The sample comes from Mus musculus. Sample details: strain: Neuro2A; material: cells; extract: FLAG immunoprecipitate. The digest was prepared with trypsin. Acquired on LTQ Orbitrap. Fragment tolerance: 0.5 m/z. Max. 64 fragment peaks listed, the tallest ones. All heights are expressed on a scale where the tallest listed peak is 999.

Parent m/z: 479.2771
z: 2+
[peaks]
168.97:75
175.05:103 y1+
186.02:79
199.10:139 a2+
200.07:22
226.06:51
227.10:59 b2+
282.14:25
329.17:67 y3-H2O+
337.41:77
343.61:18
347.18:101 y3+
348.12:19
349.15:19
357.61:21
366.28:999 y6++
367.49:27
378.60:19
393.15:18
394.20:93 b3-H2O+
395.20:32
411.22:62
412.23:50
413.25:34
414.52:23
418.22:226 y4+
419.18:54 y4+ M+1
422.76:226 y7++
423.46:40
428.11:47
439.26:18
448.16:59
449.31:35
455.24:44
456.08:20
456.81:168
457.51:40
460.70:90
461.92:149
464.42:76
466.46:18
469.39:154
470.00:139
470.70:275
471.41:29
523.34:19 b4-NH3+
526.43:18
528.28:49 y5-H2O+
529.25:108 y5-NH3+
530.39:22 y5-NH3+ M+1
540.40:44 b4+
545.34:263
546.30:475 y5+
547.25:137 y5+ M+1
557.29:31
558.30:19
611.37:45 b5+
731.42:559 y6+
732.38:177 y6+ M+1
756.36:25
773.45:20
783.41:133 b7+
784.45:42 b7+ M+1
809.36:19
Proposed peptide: LIK[Carbamidomethyl]QAGDR
Posterior probability: 0.90
Molecular formula: C40H72N14O13; Precursor mass error: -0.7 ppm; Bonds covered: 6 of 7; Protein's organism: Mus musculus; Order taken from the database: G6-D7